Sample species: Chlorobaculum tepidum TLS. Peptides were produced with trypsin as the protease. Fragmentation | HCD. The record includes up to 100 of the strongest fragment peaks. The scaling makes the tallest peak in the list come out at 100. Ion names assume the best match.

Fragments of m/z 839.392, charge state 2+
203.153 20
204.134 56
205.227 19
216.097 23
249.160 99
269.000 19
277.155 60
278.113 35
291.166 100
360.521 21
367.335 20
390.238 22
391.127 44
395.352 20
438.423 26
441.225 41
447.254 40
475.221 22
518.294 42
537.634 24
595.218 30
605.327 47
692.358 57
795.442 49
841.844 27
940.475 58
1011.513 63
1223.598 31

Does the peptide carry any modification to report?
Yes, as follows: oxidation on M5.

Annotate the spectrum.
y2 +GK = 204.134, y3 +S = 291.166, y4 +V = 390.238, y5 +G = 447.254, y6 +A = 518.294, y7 +S = 605.327, y8 +S = 692.358, y10 +TF = 940.475, y11 +A = 1011.513, b2 +IY = 277.155, y13-CH4SO = 1223.598, a2 = 249.160, int SAG = 216.097, int YN = 278.113, int NEM(+15.99) = 391.127

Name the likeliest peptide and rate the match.
1. IYNEM(+15.99)ATFSSAGVSGK	confident, 99%

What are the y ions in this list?
y2, y3, y4, y5, y6, y7, y8, y10 and y11.

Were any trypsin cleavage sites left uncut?
No, none.

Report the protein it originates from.
Nicotinate-nucleotide--dimethylbenzimidazole phosphoribosyltransferase (cobT, Q8KDU8), residues 336 to 351.